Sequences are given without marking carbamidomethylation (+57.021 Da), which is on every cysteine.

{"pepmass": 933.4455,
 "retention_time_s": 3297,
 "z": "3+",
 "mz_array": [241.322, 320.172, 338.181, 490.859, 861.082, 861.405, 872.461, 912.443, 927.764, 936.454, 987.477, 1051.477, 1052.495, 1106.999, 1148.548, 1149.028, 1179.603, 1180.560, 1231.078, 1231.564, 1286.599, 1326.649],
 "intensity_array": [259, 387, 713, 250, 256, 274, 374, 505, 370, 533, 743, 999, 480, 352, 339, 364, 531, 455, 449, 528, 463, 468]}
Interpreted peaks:
320.172	b3-H2O
338.181	b3
872.461	y9-CH4SO
927.764	precursor-NH3 3+
936.454	y9
987.477	y10-CH4SO
1051.477	y10
1106.999	y19 2+
1148.548	y20-CH4SO 2+
1180.560	y20 2+
1231.078	y21 2+
1286.599	b11
1326.649	y12
Match: LSHTFNESQIEWFKDGSALNTM[+15.9949]AR
Chance of being right: 0.90
Alternative assignments: none close
Modifications: oxidation on M22 | Theoretical neutral mass: 2797.3130 Da | Intensity explained: 66% | Backbone bonds with an ion: 7 of 23 | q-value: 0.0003 | Protein: Aconitate hydratase, mitochondrial (ASPBRDRAFT_40905, A0A1L9UNG2) | Protein positions: 734-757 | Taxon: Aspergillus brasiliensis | Observed mass: 2797.315 Da | Residues whose order the peaks leave open: L1-H3, N6-E11, F13-K14, G16-R24

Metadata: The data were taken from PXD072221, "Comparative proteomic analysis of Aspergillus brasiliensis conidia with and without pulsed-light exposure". Sample source (organism): Aspergillus brasiliensis CBS 101740. The sample: strain: CBS 101740; material: conidia; treatment: untreated control; dose: 0 J/cm2. Digested with trypsin. Analysis was carried out on Q Exactive HF.